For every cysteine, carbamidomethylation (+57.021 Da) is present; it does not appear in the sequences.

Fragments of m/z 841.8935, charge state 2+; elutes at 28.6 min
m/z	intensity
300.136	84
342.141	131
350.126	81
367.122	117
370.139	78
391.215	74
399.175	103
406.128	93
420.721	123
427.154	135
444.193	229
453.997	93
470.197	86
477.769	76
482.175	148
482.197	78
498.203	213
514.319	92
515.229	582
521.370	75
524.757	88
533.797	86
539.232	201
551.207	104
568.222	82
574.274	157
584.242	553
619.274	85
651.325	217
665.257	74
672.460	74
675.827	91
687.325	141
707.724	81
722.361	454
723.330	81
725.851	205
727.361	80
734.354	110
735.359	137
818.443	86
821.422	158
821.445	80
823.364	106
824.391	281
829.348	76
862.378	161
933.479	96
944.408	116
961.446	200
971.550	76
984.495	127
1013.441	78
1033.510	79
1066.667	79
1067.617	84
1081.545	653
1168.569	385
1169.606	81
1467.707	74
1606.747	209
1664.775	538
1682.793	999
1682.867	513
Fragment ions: 651.325 = y5 | 722.361 = y6 +A | 821.422 = y7 +V | 984.495 = y8 +Y | 1081.545 = y9 +P | 1168.569 = y10 +S | 1467.707 = y13 +NNA | 734.354 = y13++ | 444.193 = b4 | 515.229 = b5 +A | 862.378 = b8 +SPY | 961.446 = b9 +V | 725.851 = y13-NH3++ | 427.154 = b4-NH3 | 498.203 = b5-NH3 | 584.242 = b6-H2O | 944.408 = b9-NH3 | 1682.793 = parent | 300.136 = NNA internal
Sequence: SQNNASPYVAFNQDK
Conf.: 90%
Close rivals: none
Modified residues: none
Chemical formula: C72H107N21O26
Calculated monoisotopic mass: 1681.7696 Da
Precursor mass error: +1.7 ppm
Intensity explained: 51%
Bonds covered: 8 of 14
Observed mass: 1681.772 Da
Residues the ladder does not order: S1-Q2, F11-K15

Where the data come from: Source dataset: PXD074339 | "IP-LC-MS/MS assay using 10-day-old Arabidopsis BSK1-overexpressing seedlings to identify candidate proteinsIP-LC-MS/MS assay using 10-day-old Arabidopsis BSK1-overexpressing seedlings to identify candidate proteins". Sample organism: Arabidopsis thaliana. The sample: material: seedlings; time: 10 days; extract: anti-GFP immunoprecipitation. The proteins were cleaved with trypsin. Fragmentation was carried out by CID, with timsTOF Pro as the instrument.